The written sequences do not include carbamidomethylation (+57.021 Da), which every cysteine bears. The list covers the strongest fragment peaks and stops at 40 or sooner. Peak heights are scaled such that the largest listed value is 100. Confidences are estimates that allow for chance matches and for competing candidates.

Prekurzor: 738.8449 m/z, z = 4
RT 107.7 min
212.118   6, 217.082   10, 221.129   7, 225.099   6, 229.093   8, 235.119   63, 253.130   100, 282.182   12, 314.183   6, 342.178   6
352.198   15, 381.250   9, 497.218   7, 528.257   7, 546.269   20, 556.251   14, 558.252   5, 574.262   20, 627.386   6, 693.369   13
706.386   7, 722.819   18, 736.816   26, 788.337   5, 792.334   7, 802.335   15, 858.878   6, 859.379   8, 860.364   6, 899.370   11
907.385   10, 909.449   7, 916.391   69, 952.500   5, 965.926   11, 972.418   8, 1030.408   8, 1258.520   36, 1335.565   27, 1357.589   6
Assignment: FTTSHPWDFTDHMIDVISEGGNIVPH 90%
Modified residues: none
Chemical formula: C133H190N34O41S
Theoretical neutral mass: 2951.3548 Da
Error: -1.5 ppm
Matched intensity: 75%
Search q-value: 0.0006
Protein match: tRNA-2-methylthio-N(6)-dimethylallyladenosine synthase (miaB, Q99UI1)
Taxon: Staphylococcus aureus
Neutral mass: 2951.350 Da
Cleavage: one end was not made by the enzyme
Residues whose order the peaks leave open: F1-H5, P6-D8, F9-D11, S18-E19, G20-I23, P25-H26
Interpreted peaks: y2 (253.130) | b15^2 (916.391) | y2-H2O (235.119) | b11 (1335.565) | b12^2 (736.816) | a5 (546.269) | b5 (574.262) | b13^2 (802.335) | y3 (352.198) | b5-H2O (556.251) | y7 (693.369) | b16^2 (965.926) | b15-H2O^2 (907.385) | internal-TD (217.082) | b14^2+i (859.379) | internal-GGN (229.093) | b8 (972.418) | y9 (909.449) | internal-DHMI (497.218) | a2 (221.129) | b14^2 (858.878) | internal-SH (225.099) | internal-GGNI (342.178)

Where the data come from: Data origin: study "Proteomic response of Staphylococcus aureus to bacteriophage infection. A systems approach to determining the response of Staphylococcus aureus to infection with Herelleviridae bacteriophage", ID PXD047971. Sample origin: Staphylococcus aureus. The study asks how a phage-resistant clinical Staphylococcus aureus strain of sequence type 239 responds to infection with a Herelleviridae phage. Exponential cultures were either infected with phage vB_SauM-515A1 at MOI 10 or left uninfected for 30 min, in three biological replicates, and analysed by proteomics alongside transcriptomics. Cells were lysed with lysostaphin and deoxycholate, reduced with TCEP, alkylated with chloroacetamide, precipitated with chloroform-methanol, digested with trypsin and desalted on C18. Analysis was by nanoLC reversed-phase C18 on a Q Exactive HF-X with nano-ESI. Recorded for this sample: strain: SA191REV (sequence type 239); material: cells; medium: LB. Digested with trypsin.